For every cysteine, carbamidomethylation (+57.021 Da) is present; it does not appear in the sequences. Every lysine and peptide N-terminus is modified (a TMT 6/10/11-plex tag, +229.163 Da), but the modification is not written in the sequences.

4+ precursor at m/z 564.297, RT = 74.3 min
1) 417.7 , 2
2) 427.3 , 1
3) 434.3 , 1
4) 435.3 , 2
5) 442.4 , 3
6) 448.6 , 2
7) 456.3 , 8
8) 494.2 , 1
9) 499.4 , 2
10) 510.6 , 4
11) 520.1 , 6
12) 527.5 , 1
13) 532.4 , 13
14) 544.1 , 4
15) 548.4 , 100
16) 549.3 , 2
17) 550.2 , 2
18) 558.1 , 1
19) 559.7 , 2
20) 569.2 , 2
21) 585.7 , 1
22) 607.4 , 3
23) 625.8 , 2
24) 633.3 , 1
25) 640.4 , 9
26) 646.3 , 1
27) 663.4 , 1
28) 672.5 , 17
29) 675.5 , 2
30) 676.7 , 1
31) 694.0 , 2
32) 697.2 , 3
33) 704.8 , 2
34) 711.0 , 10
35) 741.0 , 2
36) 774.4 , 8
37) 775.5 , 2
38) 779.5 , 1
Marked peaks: 697.2 -> y5 | 417.7 -> y6++ | 672.5 -> y11++ | 499.4 -> b3 | 774.4 -> b5 | 456.3 -> b6++ | 675.5 -> b10++ | 711.0 -> b11++ | 775.5 -> b5 isotope
Peptide: GIVFQHPEIVAHM[Oxidation]DLM[Oxidation]R
Assignment confidence: very strong, 99%
Modifications: oxidation on M13 and oxidation on M16
Formula: C97[13C]4H161N26[15N]O27S2
Explained intensity: 25%
Backbone bonds with an ion: 6 of 16
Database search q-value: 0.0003
Protein: Laminin subunit alpha-2 (LAMA2, P24043)
Species: Homo sapiens
Measured neutral mass: 2253.159 Da

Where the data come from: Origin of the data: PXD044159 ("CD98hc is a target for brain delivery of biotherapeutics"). The sample material stems from Homo sapiens. Proteins were digested with trypsin. Data were collected with CID fragmentation on Orbitrap Fusion. Expect fragment mass errors of up to 0.5 m/z.